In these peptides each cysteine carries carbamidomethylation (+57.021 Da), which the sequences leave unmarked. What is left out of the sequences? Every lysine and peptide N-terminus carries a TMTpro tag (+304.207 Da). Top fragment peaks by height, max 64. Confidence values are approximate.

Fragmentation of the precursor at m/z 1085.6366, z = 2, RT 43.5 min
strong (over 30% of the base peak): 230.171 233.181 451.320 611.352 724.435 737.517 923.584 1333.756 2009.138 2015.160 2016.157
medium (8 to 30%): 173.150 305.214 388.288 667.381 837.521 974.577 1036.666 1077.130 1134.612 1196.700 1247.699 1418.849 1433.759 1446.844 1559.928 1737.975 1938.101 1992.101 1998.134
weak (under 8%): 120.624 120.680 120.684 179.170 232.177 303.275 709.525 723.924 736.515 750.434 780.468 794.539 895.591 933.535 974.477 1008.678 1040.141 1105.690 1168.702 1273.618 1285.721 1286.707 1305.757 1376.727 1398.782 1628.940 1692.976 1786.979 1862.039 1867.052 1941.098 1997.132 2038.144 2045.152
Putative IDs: {"KGEICHLLCK": "99%"}
Modified residues: only the fixed ones; Formula: C77[13C]21H167N19[15N]6O24S2; Precursor error: +0.1 ppm; Share of listed intensity explained: 52%; Bonds covered: 9 of 9; From protein: Peptidyl-prolyl cis-trans isomerase FKBP5 (FKBP5, Q13451); Position in protein: 99-108; Neutral mass: 2169.259 Da; Order not shown by the fragments: none
What each peak is:
305.214	whole tag
451.320	y(1)
611.352	y(2)
667.381	b(6)++
709.525	a(1)
723.924	b(7)++
724.435	y(3)
737.517	b(1)
780.468	b(8)++
794.539	b(2)
837.521	y(4)
895.591	a(3)
923.584	b(3)
974.577	y(5)
1036.666	b(4)
1077.130	prec-NH3++
1134.612	y(6)
1168.702	a(5)
1196.700	b(5)
1247.699	y(7)
1305.757	a(6)
1333.756	b(6)
1376.727	y(8)
1418.849	a(7)
1433.759	y(9)
1446.844	b(7)
1559.928	b(8)

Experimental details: Sample organism: Homo sapiens. Sample conditions: material: cells; health: childhood B cell precursor acute lymphoblastic leukemia; extract: soluble protein after heat treatment; fraction: 55. The proteins had been digested by trypsin. Acquired on Q Exactive HF with HCD.